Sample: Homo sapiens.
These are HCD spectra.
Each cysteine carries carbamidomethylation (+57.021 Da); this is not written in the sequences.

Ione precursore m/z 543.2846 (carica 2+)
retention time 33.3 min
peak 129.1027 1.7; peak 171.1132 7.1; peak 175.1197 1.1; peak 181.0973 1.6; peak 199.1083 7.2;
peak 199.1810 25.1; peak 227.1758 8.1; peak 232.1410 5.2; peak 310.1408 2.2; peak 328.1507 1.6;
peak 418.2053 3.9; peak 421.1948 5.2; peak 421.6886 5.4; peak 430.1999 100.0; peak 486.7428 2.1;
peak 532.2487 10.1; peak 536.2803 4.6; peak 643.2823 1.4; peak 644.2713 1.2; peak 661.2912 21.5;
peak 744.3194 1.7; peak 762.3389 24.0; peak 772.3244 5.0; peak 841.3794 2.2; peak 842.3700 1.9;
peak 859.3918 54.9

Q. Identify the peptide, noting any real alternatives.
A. LLPTENGEGR
Est. probability: 0.99

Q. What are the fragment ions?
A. 430.1999 (y8++), 859.3918 (y8), 199.1810 (a2), 762.3389 (y7), 661.2912 (y6), 532.2487 (y5), 227.1758 (b2), 199.1083 (internal-PT), 171.1132 (internal-PT-CO), 421.6886 (y8-NH3++), 232.1410 (y2), 421.1948 (y8-H2O++), 418.2053 (y4), 310.1408 (internal-PTE-H2O), 841.3794 (y8-H2O), 486.7428 (y9++), 842.3700 (y8-NH3), 328.1507 (internal-PTE), 181.0973 (internal-PT-H2O), 643.2823 (y6-H2O), 644.2713 (y6-NH3), 175.1197 (y1)

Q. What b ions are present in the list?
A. b2.

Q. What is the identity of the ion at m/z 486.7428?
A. At m/z 486.7428: y9++, corresponding to the last 9 residues (LPTENGEGR), charge 2+.

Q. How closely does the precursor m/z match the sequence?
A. Taking 543.2829 as the calculated m/z, the error equals +3.1 ppm.

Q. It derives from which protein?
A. Interleukin-1 receptor-associated kinase-like 2 (IRAK2, O43187), residues 555 to 564.